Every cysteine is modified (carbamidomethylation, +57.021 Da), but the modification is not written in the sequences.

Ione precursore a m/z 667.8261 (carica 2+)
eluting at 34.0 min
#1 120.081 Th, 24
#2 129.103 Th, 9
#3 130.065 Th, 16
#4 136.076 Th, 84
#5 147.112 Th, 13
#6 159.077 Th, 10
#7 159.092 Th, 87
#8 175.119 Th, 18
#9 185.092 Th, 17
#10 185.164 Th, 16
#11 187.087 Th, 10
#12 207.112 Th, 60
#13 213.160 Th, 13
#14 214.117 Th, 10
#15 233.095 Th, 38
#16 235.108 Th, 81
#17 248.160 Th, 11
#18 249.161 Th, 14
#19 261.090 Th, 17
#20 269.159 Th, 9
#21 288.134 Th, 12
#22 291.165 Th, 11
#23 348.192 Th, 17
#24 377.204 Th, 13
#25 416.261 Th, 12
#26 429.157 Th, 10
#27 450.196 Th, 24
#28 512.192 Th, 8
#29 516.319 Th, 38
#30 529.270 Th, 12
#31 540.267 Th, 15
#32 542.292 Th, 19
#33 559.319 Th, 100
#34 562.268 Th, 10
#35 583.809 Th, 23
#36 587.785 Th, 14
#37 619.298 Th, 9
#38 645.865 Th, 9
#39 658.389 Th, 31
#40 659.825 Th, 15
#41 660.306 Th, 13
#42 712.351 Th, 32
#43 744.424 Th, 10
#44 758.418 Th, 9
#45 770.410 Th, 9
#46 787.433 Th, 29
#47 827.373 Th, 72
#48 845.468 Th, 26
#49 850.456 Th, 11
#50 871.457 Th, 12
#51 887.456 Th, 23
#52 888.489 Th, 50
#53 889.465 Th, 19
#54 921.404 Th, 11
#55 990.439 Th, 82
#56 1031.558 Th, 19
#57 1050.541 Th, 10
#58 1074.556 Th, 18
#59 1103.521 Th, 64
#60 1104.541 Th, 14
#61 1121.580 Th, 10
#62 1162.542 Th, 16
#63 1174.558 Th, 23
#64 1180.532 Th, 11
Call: EMWTEVPK(carb)SGK
Chance of being right: 0.90
Competing matches: none in contention
Modified residues: carbamylation on K8; Share of listed intensity explained: 27%; Backbone bonds with an ion: 6 of 10; Protein: Small nuclear ribonucleoprotein Sm D2 (SNRPD2, P62316); Protein's organism: Homo sapiens; Precursor neutral mass: 1333.638 Da; Residues the ladder does not order: E1-M2, W3-T4, P7-K8, S9-G10
Peak identities:
| m/z | ion |
|---|---|
| 129.103 | y1-H2O |
| 147.112 | y1 |
| 159.092 | imm(W) |
| 233.095 | a2 |
| 261.090 | b2 |
| 291.165 | y3 |
| 429.157 | b3-H2O |
| 529.270 | y9-NH3++ |
| 542.292 | y5-NH3 |
| 559.319 | y5 |
| 658.389 | y6 |
| 770.410 | y7-NH3 |
| 787.433 | y7 |
| 871.457 | y8-NH3 |
| 1074.556 | y9 |

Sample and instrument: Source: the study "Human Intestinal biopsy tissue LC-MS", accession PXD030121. Species: Homo sapiens. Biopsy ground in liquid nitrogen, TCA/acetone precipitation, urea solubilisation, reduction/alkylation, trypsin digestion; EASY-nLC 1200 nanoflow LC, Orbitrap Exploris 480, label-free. Digestion: trypsin. Fragmentation by HCD; spectra measured on Orbitrap Exploris 480.